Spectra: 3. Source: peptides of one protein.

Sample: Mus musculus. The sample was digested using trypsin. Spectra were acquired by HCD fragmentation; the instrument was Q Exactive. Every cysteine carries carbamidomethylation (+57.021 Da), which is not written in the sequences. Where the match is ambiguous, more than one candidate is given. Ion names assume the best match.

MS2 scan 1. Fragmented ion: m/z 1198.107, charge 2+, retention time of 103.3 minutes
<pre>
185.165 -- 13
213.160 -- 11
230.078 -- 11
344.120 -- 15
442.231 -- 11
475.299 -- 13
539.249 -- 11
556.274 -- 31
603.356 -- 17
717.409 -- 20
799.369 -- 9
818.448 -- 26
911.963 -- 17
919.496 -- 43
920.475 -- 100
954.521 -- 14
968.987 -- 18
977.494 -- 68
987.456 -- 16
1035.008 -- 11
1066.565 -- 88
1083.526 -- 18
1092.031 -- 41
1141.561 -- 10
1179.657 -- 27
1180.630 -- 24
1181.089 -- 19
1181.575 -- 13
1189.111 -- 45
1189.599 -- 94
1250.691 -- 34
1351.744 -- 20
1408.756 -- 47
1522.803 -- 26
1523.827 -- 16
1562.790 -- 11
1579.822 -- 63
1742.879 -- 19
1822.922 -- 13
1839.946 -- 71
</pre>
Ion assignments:
185.165  a2+
213.160  b2+
230.078  ND internal
344.120  NDN internal
442.231  b4+
475.299  y4+
539.249  b5-NH3+
556.274  b5+
603.356  y6+
717.409  y7+
799.369  b7-NH3+
818.448  y8+
911.963  y18-NH3++
919.496  y9+
920.475  y18++
968.987  y19-NH3++
977.494  y19++
987.456  b9+
1035.008  y20++
1066.565  y10+
1083.526  y21-NH3++
1092.031  y21++
1141.561  y22++
1179.657  y11+
1189.111  p-H2O++
1189.599  p-NH3++
1250.691  y12+
1351.744  y13+
1408.756  y14+
1522.803  y15+
1562.790  y16-NH3+
1579.822  y16+
1742.879  y17+
1822.922  y18-NH3+
1839.946  y18+
Best match: IVNDNPYGNGTAIFTTNGATARK
Probability correct: 0.99
Alternative assignments: nothing close

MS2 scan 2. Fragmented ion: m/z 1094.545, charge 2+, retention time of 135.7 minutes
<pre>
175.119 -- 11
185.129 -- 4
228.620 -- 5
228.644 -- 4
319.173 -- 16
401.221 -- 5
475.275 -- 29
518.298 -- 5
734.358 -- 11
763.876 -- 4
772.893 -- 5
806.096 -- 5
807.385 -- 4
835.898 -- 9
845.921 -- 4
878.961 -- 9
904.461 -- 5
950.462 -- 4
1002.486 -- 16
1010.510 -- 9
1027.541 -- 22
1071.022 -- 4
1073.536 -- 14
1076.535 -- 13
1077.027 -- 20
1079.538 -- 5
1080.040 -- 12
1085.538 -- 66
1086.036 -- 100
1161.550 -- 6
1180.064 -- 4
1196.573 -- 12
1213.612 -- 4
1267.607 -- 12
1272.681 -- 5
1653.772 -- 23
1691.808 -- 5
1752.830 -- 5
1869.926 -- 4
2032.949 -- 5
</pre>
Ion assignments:
175.119  y1+
185.129  b2+
319.173  y3+
401.221  b4-H2O+
475.275  y4+
518.298  b5+
734.358  y6-NH3+
763.876  y13++
807.385  y14++
835.898  y15++
904.461  b9+
950.462  y17-NH3++
1002.486  y18++
1010.510  y8-NH3+
1027.541  y8+
1085.538  p-H2O++
1086.036  p-NH3++
1161.550  b12+
1196.573  y10-NH3+
1213.612  y10+
1267.607  y11-NH3+
1653.772  y15-NH3+
1752.830  y16-NH3+
1869.926  b17+
Best match: AISFVGSNQAGEYIFERGSR
Probability correct: 0.99
Alternative assignments: nothing close

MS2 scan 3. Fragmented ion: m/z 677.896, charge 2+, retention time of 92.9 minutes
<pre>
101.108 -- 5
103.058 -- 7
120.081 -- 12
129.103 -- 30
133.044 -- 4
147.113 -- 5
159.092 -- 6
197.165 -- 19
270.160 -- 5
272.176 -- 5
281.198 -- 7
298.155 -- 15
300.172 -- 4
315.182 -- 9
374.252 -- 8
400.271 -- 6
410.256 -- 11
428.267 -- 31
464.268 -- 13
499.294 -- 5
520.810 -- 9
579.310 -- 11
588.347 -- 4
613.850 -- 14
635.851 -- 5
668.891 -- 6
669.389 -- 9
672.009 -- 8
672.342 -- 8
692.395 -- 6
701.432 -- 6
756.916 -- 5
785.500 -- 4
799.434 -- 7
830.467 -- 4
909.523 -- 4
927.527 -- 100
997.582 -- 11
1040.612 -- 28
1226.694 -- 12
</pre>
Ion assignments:
101.108  a1+
129.103  y1-H2O+
147.113  y1+
159.092  immonium W
272.176  WL-CO internal
298.155  b2-NH3+
300.172  WL internal
315.182  b2+
374.252  y3+
400.271  a3+
410.256  b3-H2O+
428.267  b3+
464.268  y8++
520.810  y9++
588.347  y5+
613.850  y10++
668.891  p-H2O++
669.389  p-NH3++
701.432  y6+
909.523  y8-H2O+
927.527  y8+
1040.612  y9+
1226.694  y10+
Best match: KWLPELVDRAK
Probability correct: 0.99
Alternative assignments: nothing close

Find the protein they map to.
Methylmalonate-semialdehyde/malonate-semialdehyde dehydrogenase [acylating], mitochondrial (Aldh6a1, Q9EQ20).

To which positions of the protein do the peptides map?
AISFVGSNQAGEYIFERGSR (256-275), KWLPELVDRAK (331-341), IVNDNPYGNGTAIFTTNGATARK (437-459).

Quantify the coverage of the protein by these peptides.
10%, that is 54 of 535 residues.